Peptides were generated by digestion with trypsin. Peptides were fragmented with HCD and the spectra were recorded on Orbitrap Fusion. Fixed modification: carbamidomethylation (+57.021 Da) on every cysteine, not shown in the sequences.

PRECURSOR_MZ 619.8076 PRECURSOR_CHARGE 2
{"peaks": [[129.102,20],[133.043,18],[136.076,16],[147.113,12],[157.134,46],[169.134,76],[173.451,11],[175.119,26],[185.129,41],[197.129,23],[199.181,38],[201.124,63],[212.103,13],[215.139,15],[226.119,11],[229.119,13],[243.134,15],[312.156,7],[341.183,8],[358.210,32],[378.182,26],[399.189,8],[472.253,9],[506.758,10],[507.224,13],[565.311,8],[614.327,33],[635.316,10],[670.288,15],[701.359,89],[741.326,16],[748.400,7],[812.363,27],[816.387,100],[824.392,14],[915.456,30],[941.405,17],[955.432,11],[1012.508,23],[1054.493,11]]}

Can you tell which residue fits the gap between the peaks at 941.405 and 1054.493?
Subtraction gives 113.088, which matches the residue mass of leucine or isoleucine (L/I) (113.084).

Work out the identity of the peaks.
y1 at 147.113, y3 at 378.182, y4 at 507.224, y5 at 670.288, y6 at 741.326, y7 at 812.363, y8 at 941.405, y9 at 1054.493, b2 at 185.129, y1-18 at 129.102, y2-17 at 201.124, a2 at 157.134, imm C(cam) at 133.043, imm Y at 136.076

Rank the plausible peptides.
AIIEAAYECAK
Probability correct: 0.99
Looks chimeric with: DICTIYNPNK (2+), giving b2 at 229.119, y3 at 358.210, y4 at 472.253, y5 at 635.316, y6 at 748.400